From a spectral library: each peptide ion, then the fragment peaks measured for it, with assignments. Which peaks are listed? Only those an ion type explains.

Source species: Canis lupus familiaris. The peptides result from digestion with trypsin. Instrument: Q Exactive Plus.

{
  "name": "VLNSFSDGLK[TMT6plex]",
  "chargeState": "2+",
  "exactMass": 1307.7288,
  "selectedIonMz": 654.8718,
  "peaks": {"1096.585": [190, "y8"], "1078.566": [30, "y8-H2O"], "982.540": [235, "y7"], "964.528": [38, "y7-H2O"], "895.508": [317, "y6"], "877.495": [33, "y6-H2O"], "748.439": [999, "y5"], "730.433": [77, "y5-H2O"], "661.408": [433, "y4"], "643.398": [18, "y4-H2O"], "546.381": [989, "y3"], "489.360": [154, "y2"], "482.769": [24, "y7-H2O^2"], "439.251": [18, "y6-H2O^2"], "414.236": [65, "b4"], "396.223": [70, "b4-H2O"], "376.275": [807, "y1"], "359.249": [21, "y1-NH3"], "349.150": [156, "int. NSF"], "331.139": [128, "int. NSF-H2O"], "327.202": [151, "b3"], "322.140": [26, "int. SFS"], "315.166": [78, "int. LNS"], "304.128": [78, "int. SFS-H2O"], "297.155": [117, "int. LNS-H2O"], "260.088": [30, "int. SDG"], "235.108": [119, "int. SF"], "230.170": [377, "intact tag"], "228.134": [184, "int. LN"], "213.160": [599, "b2"], "207.113": [144, "int. SF-CO"], "202.082": [329, "int. NS"], "200.140": [23, "int. LN-CO"], "185.165": [886, "a2"], "184.071": [92, "int. NS-H2O"], "174.087": [148, "int. NS-CO"], "120.081": [513, "Imm-F"]}
}
Reliability: almost certain

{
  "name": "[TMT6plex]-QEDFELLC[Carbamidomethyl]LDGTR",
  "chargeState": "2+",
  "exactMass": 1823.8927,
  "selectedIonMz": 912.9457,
  "peaks": {"1492.695": [91, "b10"], "1467.698": [47, "y12"], "1338.625": [41, "y11"], "1223.619": [125, "y10"], "1104.575": [81, "b7"], "1076.540": [45, "y9"], "991.487": [112, "b6"], "947.488": [61, "y8"], "904.453": [59, "prec-NH3^2"], "903.963": [39, "prec-H2O^2"], "878.413": [148, "b5"], "850.410": [31, "a5"], "749.369": [53, "b4"], "602.298": [231, "b3"], "487.271": [93, "b2"], "459.280": [44, "a2"], "358.230": [140, "b1"], "333.188": [679, "y3"], "330.234": [96, "a1"], "315.175": [37, "y3-H2O"], "230.170": [999, "intact tag"], "175.119": [260, "y1"], "158.092": [71, "y1-NH3"], "157.108": [27, "y1-H2O"], "133.043": [44, "Imm-C(cam)"], "120.081": [141, "Imm-F"], "112.087": [30, "Imm-R-NH3"], "101.071": [44, "Imm-Q"]}
}
Reliability: highly likely

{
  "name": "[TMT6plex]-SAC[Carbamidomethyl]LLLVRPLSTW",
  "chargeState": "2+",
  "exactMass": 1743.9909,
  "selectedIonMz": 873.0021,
  "peaks": {"1428.789": [78, "y12"], "1357.769": [93, "y11"], "1125.669": [54, "b8-NH3"], "986.585": [74, "b7"], "971.575": [62, "y8"], "887.525": [200, "b6"], "864.478": [70, "prec-NH3^2"], "863.999": [72, "prec-H2O^2"], "858.487": [99, "y7"], "774.441": [288, "b5"], "759.419": [48, "y6"], "742.388": [54, "y6-NH3"], "661.353": [257, "b4"], "633.363": [103, "a4"], "603.314": [96, "y5"], "571.850": [148, "b8^2"], "548.271": [141, "b3"], "520.272": [50, "a3"], "388.240": [105, "b2"], "345.161": [58, "int. AC[Carbamidomethyl]L"], "317.201": [179, "b1"], "306.145": [94, "y2"], "298.178": [97, "int. PLS"], "289.208": [99, "a1"], "280.166": [54, "int. PLS-H2O"], "230.170": [999, "intact tag"], "205.098": [128, "y1"], "159.092": [157, "Imm-W"], "133.043": [89, "Imm-C(cam)"], "112.087": [70, "Imm-R-NH3"]}
}
Reliability: almost certain

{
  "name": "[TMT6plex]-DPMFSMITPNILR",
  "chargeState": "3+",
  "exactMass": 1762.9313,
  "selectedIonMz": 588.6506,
  "peaks": {"1044.589": [25, "y9"], "957.549": [31, "y8"], "920.419": [19, "b6-H2O"], "826.514": [78, "y7"], "807.390": [135, "b5"], "789.378": [67, "b5-H2O"], "779.396": [31, "a5"], "720.352": [64, "b4"], "713.429": [122, "y6"], "692.362": [26, "a4"], "612.389": [152, "y5"], "595.357": [18, "y5-NH3"], "573.286": [133, "b3"], "545.294": [45, "a3"], "515.330": [27, "y4"], "442.249": [60, "b2"], "345.197": [135, "b1"], "325.186": [36, "int. PNI"], "306.695": [44, "y5^2"], "230.170": [345, "intact tag"], "175.119": [97, "y1"], "158.093": [19, "y1-NH3"], "120.081": [999, "Imm-F"], "104.053": [179, "Imm-M"]}
}
Reliability: almost certain

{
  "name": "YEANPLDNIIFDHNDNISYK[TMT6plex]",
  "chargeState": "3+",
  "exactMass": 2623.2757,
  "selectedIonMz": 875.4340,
  "peaks": {"1481.718": [103, "y10"], "1334.639": [51, "y9"], "1082.567": [142, "y7"], "1074.553": [191, "y16^2 13C"], "1074.052": [119, "y16^2"], "1065.537": [129, "y7-NH3"], "1025.526": [53, "y15^2"], "968.532": [53, "y6"], "853.489": [93, "y5"], "797.906": [91, "y11^2"], "741.360": [62, "y10^2"], "739.452": [70, "y4"], "626.370": [326, "y3"], "610.311": [83, "y8^2"], "553.299": [131, "int. PLDNI"], "539.339": [121, "y2"], "440.214": [164, "int. NPLD"], "376.275": [344, "y1"], "364.151": [122, "b3"], "343.160": [72, "int. LDN"], "326.171": [149, "int. PLD"], "315.131": [101, "int. EAN"], "297.119": [124, "int. EAN-H2O"], "293.113": [469, "b2"], "265.118": [487, "a2"], "230.170": [485, "intact tag"], "136.076": [999, "Imm-Y"], "120.081": [168, "Imm-F"], "110.071": [352, "Imm-H"], "102.055": [132, "Imm-E"]}
}
Reliability: almost certain